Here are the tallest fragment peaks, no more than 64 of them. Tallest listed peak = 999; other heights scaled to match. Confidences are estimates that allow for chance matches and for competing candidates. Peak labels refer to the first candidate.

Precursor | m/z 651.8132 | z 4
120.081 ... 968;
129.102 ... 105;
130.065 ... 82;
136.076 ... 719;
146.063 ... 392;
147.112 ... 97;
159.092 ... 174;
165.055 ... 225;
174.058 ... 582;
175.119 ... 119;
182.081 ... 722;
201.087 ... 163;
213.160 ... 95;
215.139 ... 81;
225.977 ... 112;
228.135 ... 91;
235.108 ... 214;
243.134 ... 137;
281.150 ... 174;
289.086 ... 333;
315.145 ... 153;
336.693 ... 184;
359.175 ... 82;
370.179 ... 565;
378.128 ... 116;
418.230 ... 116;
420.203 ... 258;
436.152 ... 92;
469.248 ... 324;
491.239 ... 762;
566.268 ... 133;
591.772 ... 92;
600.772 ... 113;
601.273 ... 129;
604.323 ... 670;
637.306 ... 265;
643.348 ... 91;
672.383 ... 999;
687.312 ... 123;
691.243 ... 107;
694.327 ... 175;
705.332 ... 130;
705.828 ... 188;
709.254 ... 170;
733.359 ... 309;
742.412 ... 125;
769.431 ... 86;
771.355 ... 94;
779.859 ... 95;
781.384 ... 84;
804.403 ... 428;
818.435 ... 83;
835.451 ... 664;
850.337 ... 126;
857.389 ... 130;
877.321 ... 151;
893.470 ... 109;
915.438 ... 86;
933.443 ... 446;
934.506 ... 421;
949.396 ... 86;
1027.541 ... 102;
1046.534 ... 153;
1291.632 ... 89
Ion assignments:
  120.08 imm. F
  136.08 imm. Y
  175.12 y1
  235.11 b2
  359.18 int(INM)
  420.20 y3
  491.24 y4
  566.27 b5
  604.32 y5
  637.31 b6
  694.33 b7
  733.36 y6
  804.40 y7
  857.39 b8
  915.44 y8-H2O
  933.44 y8
  1046.53 y9
  1291.63 y11
Ranking:
1) FSAM[+15.9949]LAGYQNTINMLEAELANMR - 99%
Molecular formula: C111H178N30O36S3
Theoretical neutral mass: 2603.2182 Da
Error: +2.1 ppm
Intensity explained: 39%
Backbone bonds with an ion: 14 of 22
Measured neutral mass: 2603.224 Da
Residues whose order the peaks leave open: F1-S2, A3-L5, Q9-I12, N13-M14, N21-M22

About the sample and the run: organism=Scophthalmus maximus. Cleaved with trypsin. Tandem mass spectra were obtained on Q Exactive HF by means of HCD fragmentation.